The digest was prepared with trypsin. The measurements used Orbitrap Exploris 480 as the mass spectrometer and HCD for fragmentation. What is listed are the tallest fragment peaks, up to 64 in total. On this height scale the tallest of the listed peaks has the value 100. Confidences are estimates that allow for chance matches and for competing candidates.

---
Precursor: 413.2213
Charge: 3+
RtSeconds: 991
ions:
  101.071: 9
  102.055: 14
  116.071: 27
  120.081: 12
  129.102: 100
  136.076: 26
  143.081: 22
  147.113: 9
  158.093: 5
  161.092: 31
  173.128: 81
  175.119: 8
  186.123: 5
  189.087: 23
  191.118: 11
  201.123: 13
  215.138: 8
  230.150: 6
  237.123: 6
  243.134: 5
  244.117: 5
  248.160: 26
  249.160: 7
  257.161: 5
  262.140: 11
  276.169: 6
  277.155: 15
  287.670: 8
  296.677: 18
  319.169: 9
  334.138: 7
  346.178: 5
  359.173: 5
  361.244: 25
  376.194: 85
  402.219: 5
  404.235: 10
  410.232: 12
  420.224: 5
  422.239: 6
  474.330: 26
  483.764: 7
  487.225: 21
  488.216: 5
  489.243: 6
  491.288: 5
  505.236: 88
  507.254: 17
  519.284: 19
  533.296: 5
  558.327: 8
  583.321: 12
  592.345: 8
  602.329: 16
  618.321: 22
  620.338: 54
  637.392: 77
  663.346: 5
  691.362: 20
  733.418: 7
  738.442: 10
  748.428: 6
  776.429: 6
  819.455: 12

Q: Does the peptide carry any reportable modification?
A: No, nothing to report.

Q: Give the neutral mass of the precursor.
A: Neutral mass: 1236.642 Da; formula: (m/z − 1.00728) × 3.

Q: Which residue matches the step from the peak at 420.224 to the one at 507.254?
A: The observed gap, 87.030, agrees with the residue mass of serine (S), 87.032.

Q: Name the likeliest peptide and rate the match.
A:
#1 AGKYSILEGGSR (prob. 99%)

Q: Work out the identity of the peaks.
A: 175.119 y1; 319.169 y3; 376.194 y4; 505.236 y5; 618.321 y6; 257.161 b3; 420.224 b4; 507.254 b5; 620.338 b6; 733.418 b7; 158.093 y1-NH3; 487.225 y5-H2O; 488.216 y5-NH3; 244.117 y5-H2O++; 120.081 b3-H2O++; 402.219 b4-H2O; 489.243 b5-H2O; 602.329 b6-H2O; 101.071 a2; 592.345 a6; 102.055 imm(E); 136.076 imm(Y)
Apparently also in the isolation window: STYLITK [z=2] - 147.113 y1; 189.087 b2; 248.160 y2; 361.244 y3; 474.330 y4; 637.392 y5; 738.442 y6